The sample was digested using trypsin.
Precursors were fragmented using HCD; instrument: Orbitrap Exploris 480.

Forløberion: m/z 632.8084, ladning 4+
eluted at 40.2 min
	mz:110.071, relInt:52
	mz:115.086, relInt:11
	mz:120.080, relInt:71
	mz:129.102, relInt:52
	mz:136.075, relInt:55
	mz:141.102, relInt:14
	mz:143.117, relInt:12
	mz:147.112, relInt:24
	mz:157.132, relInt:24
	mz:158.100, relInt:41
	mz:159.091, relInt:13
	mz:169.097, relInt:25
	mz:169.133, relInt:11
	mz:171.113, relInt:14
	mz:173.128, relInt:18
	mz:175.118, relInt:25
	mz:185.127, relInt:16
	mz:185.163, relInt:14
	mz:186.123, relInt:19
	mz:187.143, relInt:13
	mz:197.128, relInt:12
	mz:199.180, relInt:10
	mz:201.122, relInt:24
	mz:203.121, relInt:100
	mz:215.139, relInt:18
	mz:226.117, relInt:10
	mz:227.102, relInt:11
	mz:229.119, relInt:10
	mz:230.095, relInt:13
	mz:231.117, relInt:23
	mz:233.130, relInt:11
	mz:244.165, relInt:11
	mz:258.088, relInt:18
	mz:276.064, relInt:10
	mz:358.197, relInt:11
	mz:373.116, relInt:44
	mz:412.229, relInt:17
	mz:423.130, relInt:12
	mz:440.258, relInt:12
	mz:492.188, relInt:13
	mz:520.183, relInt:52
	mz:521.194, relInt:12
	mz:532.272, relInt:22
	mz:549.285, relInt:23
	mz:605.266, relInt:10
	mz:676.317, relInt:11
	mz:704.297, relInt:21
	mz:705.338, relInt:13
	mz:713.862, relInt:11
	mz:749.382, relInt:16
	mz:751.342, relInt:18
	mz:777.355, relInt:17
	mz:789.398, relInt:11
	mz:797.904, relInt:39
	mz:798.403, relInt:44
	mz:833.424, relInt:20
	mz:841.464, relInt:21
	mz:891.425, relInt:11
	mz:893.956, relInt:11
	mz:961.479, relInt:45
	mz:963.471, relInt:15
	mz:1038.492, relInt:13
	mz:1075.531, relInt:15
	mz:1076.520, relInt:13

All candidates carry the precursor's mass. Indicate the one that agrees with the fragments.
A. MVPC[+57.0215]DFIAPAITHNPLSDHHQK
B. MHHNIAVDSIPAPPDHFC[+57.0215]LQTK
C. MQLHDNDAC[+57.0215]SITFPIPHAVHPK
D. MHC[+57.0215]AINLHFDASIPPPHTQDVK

Option A. b and y ions with a match: 12 for A, 1 for B, 2 for C and 1 for D.

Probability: 0.99
Peak annotations:
ion	m/z
Imm-H	110.07
Imm-F	120.08
y1-H2O	129.10
y1	147.11
a2	203.12
b2	231.12
PC[+57.0215]D internal	373.12
y3	412.23
C[+57.0215]DF internal	423.13
PC[+57.0215]DF internal	520.18
y14+++	532.27
y4	549.29
y12-NH3++	705.34
y12++	713.86
y13++	749.38
y6	751.34
y14-NH3++	789.40
y14++	797.90
y14++ isotope	798.40
y15++	833.42
y8	961.48
y9	1075.53